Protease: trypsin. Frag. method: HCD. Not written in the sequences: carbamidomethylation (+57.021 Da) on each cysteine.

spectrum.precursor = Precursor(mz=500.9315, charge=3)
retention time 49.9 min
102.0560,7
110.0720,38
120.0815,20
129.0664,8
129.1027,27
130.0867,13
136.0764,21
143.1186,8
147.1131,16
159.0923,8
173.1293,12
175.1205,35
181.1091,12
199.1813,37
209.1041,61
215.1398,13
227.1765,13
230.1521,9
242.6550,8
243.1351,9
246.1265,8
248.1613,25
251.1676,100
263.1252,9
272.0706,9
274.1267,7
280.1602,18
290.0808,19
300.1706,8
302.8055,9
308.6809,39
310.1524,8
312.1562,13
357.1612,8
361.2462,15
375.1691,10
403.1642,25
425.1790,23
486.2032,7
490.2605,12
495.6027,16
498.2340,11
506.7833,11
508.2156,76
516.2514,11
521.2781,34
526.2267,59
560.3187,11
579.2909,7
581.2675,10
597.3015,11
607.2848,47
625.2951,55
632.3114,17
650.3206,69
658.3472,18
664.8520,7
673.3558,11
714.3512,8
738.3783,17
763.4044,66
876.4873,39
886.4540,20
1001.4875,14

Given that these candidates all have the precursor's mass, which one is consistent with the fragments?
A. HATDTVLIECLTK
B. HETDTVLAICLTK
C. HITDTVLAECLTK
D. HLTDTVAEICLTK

A, HATDTVLIECLTK.

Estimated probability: 0.99
Peaks accounted for:
| m/z | ion |
|---|---|
| 102.06 | imm E |
| 110.07 | imm H |
| 129.10 | y1-H2O+ |
| 130.09 | y1-NH3+ |
| 147.11 | y1+ |
| 181.11 | a2+ |
| 199.18 | int(LI-CO) |
| 209.10 | b2+ |
| 215.14 | int(LT) |
| 227.18 | int(LI) |
| 230.15 | y2-H2O+ |
| 243.14 | int(IE) |
| 248.16 | y2+ |
| 272.07 | int(EC-H2O) |
| 290.08 | int(EC) |
| 310.15 | b3+ |
| 357.16 | int(CLT-H2O) |
| 361.25 | y3+ |
| 375.17 | int(CLT) |
| 403.16 | int(IEC) |
| 425.18 | b4+ |
| 498.23 | a5+ |
| 508.22 | b5-H2O+ |
| 516.25 | int(LIEC) |
| 521.28 | y4+ |
| 526.23 | b5+ |
| 597.30 | a6+ |
| 607.28 | b6-H2O+ |
| 625.30 | b6+ |
| 632.31 | y5-H2O+ |
| 650.32 | y5+ |
| 673.36 | y12-H2O++ |
| 738.38 | b7+ |
| 763.40 | y6+ |
| 876.49 | y7+ |
Probable second peptide in the scan: RFWPAIDDGLRR [z=3] - y1+ 175.12, b3+ 490.26, b5+ 658.35, b7+ 886.45, b8+ 1001.49